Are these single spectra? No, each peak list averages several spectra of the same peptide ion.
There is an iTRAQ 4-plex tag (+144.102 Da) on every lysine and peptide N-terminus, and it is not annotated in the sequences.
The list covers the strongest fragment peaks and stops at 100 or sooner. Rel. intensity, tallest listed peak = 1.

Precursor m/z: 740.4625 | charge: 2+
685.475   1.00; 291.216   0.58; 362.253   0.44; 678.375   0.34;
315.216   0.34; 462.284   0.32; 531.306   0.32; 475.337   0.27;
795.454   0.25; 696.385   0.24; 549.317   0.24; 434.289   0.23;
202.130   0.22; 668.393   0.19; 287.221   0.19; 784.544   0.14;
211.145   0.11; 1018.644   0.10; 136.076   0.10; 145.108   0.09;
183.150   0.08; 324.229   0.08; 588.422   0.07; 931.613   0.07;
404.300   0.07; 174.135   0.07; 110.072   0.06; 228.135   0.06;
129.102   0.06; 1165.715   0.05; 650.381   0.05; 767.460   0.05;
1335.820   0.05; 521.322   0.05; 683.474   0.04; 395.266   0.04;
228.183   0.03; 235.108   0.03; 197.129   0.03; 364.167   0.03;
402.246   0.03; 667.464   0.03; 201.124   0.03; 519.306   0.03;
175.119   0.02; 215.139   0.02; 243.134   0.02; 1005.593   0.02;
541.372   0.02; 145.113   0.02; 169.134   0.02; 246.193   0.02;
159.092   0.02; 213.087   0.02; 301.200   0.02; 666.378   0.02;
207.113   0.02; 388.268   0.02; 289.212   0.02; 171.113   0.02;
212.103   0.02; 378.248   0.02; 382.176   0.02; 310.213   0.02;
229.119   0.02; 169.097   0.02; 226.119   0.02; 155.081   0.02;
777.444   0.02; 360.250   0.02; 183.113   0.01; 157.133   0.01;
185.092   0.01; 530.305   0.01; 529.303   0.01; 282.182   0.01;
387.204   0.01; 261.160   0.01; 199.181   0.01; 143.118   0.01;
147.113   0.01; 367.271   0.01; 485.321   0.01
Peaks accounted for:
intact tag	145.108
internal VP-CO	169.134
a(1)	174.135
internal PL-CO	183.150
internal VP	197.129
b(1)	202.130
internal FS-CO	207.113
internal PL	211.145
internal FS	235.108
internal LF	261.160
a(2)	287.221
y(1)	291.216
internal VPL	310.213
b(2)	315.216
internal PLL	324.229
y(2)	362.253
internal FSF-H2O	364.167
internal FSF	382.176
internal PLLA	395.266
a(3)	434.289
b(3)	462.284
y(3)	475.337
a(4)	521.322
b(4)-H2O	531.306
b(4)	549.317
y(4)	588.422
a(5)	668.393
b(5)-H2O	678.375
y(5)	685.475
b(5)	696.385
a(6)	767.460
b(6)-H2O	777.444
y(6)	784.544
b(6)	795.454
y(7)	931.613
b(8)	1005.593
y(8)	1018.644
y(9)	1165.715
Possible peptides: {"GLFSFVPLLAK": "99%"}
PTMs: only the fixed ones | Chemical formula: C68[13C]6H118N14[15N]2O15 | Calculated monoisotopic mass: 1478.9105 Da | Intensity explained: 84% | Backbone bonds with an ion: 10 of 10 | Order not fixed by the main ion series: none

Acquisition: The specimen is from Plasmodium falciparum. Spectra were acquired by HCD fragmentation.